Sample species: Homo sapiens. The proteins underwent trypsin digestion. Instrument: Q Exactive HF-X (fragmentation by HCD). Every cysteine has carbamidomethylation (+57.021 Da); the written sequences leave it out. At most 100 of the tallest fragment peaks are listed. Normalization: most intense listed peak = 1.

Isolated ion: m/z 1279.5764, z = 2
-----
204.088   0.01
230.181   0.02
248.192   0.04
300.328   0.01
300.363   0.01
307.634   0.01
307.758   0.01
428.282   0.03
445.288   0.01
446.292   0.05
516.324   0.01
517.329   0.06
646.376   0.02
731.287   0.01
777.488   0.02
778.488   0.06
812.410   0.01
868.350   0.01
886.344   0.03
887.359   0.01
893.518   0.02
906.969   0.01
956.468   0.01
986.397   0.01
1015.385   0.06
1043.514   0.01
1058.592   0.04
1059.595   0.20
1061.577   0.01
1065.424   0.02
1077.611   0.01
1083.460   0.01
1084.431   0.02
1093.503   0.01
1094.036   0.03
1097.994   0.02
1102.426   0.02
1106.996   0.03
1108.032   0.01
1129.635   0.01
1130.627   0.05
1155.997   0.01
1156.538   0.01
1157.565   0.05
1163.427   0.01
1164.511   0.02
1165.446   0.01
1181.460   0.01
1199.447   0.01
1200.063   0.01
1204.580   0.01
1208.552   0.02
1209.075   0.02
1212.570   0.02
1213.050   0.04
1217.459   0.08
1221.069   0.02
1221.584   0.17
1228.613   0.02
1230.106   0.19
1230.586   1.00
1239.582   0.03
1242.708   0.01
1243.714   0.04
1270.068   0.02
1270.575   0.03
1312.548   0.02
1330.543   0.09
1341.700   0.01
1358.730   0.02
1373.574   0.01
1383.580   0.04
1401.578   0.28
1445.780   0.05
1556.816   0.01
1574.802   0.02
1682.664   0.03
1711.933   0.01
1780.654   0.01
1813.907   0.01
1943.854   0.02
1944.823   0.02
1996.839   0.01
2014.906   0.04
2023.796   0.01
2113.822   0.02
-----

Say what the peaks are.
248.19 is y2 | 446.29 is y4 | 517.33 is y5 | 646.38 is y6 | 778.49 is y7 | 893.52 is y8 | 1157.57 is y10 | 1228.61 is y11 | 1341.70 is y12 | 886.34 is b9 | 1015.39 is b10 | 1102.43 is b11 | 1217.46 is b12 | 1330.54 is b13 | 1401.58 is b14 | 1780.65 is b17 | 1156.00 is b22^2 | 230.18 is y2-18 | 428.28 is y4-18 | 1059.60 is y10-98 | 1130.63 is y11-98 | 1243.71 is y12-98 | 1358.73 is y13-98 | 1445.78 is y14-98 | 1574.80 is y15-98 | 906.97 is y17-98^2 | 1043.51 is y20-98^2 | 1094.04 is y21-98^2 | 731.29 is b8-18 | 868.35 is b9-18 | 1084.43 is b11-18 | 1199.45 is b12-18 | 1312.55 is b13-18 | 1383.58 is b14-18 | 1682.66 is b17-98 | 1943.85 is b19-98 | 2023.80 is b19-18 | 2014.91 is b20-98 | 1107.00 is b22-98^2 | 1230.59 is parent-98^2 | 1270.58 is parent-18^2

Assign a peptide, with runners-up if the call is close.
GSETGSETHESDLAPS[Phospho]DK[Label:2H(4)]EAPTPK[Label:2H(4)] (0.99)

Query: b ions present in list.
b9, b10, b11, b12, b13, b14, b17 and b22.

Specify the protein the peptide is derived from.
Protein PRRC2A (PRRC2A, P48634), residues 1105 to 1128.

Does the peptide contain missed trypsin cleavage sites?
Zero missed sites.

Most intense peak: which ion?
The peak at m/z 1230.586 is assigned to parent-98^2, which represents the whole peptide after loss of phosphoric acid.